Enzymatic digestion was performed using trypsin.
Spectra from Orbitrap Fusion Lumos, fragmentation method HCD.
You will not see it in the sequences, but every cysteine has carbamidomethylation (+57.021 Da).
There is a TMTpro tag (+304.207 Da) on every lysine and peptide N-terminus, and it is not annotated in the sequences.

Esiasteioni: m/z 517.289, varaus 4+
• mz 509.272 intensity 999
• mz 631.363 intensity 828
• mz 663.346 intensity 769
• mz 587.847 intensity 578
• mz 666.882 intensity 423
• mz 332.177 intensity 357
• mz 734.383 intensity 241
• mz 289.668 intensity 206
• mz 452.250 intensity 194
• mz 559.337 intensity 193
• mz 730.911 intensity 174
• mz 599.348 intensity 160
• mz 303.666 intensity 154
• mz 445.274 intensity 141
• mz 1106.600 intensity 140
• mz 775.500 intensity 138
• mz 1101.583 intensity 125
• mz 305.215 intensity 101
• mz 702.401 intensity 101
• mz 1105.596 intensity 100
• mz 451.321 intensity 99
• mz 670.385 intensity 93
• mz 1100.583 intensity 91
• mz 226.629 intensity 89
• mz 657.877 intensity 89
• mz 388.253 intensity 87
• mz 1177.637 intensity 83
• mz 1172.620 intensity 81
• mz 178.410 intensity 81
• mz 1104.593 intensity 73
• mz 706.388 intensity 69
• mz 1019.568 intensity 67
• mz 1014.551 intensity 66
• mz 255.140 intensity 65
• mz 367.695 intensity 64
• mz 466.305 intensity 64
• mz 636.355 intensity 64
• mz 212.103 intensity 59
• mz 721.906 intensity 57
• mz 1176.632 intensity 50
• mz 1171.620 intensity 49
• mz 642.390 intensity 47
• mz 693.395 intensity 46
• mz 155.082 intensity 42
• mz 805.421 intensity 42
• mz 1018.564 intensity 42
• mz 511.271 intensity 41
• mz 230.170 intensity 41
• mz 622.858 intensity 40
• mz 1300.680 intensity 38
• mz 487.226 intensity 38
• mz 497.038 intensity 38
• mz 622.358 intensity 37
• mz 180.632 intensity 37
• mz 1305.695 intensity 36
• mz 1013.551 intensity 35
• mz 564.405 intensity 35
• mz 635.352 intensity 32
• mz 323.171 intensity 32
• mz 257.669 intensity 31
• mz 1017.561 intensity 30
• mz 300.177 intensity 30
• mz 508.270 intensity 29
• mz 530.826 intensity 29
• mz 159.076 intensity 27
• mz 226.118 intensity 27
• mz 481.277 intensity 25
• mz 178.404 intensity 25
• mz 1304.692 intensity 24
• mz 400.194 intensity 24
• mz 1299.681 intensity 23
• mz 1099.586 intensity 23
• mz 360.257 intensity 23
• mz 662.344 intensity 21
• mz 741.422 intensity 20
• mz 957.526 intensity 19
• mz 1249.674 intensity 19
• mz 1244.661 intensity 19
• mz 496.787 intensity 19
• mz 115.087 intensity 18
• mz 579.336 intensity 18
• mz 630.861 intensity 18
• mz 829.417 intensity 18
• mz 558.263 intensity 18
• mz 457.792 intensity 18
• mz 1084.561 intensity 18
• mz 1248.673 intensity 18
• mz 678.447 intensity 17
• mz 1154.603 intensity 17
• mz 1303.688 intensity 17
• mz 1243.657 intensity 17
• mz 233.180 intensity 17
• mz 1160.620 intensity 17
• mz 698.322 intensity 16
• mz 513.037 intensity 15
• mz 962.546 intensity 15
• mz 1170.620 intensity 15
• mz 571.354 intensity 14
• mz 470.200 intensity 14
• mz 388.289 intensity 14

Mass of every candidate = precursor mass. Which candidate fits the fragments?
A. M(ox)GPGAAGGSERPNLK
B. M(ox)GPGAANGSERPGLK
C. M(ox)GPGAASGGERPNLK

Select C (M(ox)GPGAASGGERPNLK). For the b and y ions, the match counts are 16 for A, 11 for B and 18 for C.

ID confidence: very strong
Peaks accounted for: 509.272 -> b2, 631.363 -> y9^2+, 663.346 -> b4, 587.847 -> y8^2+, 666.882 -> y10^2+, 734.383 -> b5, 452.250 -> b1, 559.337 -> y7^2+, 730.911 -> y12^2+, 599.348 -> b4-CH4SO, 445.274 -> b2-CH4SO, 775.500 -> y4, 305.215 -> whole tag, 702.401 -> y11^2+, 451.321 -> y1, 670.385 -> b5-CH4SO, 657.877 -> y10-H2O^2+, 388.253 -> y4^2+, 706.388 -> a5, 466.305 -> y5^2+, 212.103 -> internal PN, 721.906 -> y12-H2O^2+, 693.395 -> y11-H2O^2+, 155.082 -> internal GP, 805.421 -> b6, 622.858 -> y9-H2O^2+ M+1, 622.358 -> y9-H2O^2+, 564.405 -> y2, 635.352 -> a4, 530.826 -> y6^2+, 159.076 -> internal AS, 226.118 -> internal PGA, 481.277 -> a2, 400.194 -> internal GGER, 741.422 -> b6-CH4SO, 579.336 -> y8-NH3^2+, 457.792 -> y5-NH3^2+, 678.447 -> y3, 513.037 -> p-NH3^4+